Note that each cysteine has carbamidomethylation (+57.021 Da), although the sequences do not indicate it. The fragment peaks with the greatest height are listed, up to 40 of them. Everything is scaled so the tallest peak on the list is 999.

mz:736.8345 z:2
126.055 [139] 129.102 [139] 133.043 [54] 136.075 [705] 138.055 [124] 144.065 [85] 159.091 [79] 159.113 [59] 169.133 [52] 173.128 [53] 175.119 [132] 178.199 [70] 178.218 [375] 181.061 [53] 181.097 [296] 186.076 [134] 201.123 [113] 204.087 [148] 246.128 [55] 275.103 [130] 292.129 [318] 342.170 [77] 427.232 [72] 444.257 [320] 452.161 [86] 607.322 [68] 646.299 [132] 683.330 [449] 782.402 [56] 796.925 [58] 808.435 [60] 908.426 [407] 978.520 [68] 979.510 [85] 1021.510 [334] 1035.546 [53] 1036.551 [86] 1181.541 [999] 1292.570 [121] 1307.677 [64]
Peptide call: YQCIN[-17.0265]GFYPATR (medium, 70%)
Neutral mass: 1471.654 Da
Peak labels: 175.119 y1, 444.257 y4, 607.322 y5, 908.426 y8, 1021.510 y9, 1181.541 y10, 292.129 b2, 452.161 b3, 427.232 y4-17, 1292.570 y11-17, 646.299 y11-18^2, 275.103 b2-17, 133.043 C(cam) immonium, 136.075 Y immonium

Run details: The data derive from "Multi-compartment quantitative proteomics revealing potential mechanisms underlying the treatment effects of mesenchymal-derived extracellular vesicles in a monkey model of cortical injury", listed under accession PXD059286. The sample was obtained from Macaca mulatta. Sample conditions: material: depleted plasma; health: cortical injury of primary motor cortex; time: 14 days after injury (before second infusion). Enzyme: trypsin. The instrument was Orbitrap Fusion Lumos, and the fragmentation method was HCD.